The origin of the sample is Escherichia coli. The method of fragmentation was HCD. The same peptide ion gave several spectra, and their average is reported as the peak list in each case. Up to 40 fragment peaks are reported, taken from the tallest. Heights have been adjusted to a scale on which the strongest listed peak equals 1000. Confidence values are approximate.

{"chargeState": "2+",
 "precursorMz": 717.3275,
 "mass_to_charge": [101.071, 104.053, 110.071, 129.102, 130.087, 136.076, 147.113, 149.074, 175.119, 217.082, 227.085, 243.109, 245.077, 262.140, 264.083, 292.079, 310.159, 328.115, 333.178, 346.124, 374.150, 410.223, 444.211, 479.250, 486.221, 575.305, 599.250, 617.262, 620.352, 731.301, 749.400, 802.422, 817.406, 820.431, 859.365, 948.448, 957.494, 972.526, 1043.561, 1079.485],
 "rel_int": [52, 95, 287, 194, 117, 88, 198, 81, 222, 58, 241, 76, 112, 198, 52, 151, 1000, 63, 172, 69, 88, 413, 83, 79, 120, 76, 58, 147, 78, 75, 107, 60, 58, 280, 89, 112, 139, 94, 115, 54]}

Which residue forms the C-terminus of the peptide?
Arginine (R)

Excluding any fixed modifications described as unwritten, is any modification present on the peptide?
No, nothing to report.

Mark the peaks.
175.119 = y1, 620.352 = y5, 749.400 = y6, 820.431 = y7, 957.494 = y8, 479.250 = y8++, 245.077 = b2, 346.124 = b3, 802.422 = y7-H2O, 328.115 = b3-H2O, 217.082 = a2, 104.053 = imm M, 110.071 = imm H

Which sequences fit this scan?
{"EDTMHAEFNALR": "99%"}

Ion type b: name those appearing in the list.
b2 and b3.

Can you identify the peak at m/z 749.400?
Ion y6 is the peak at m/z 749.400: the last 6 residues (EFNALR), charge 1+.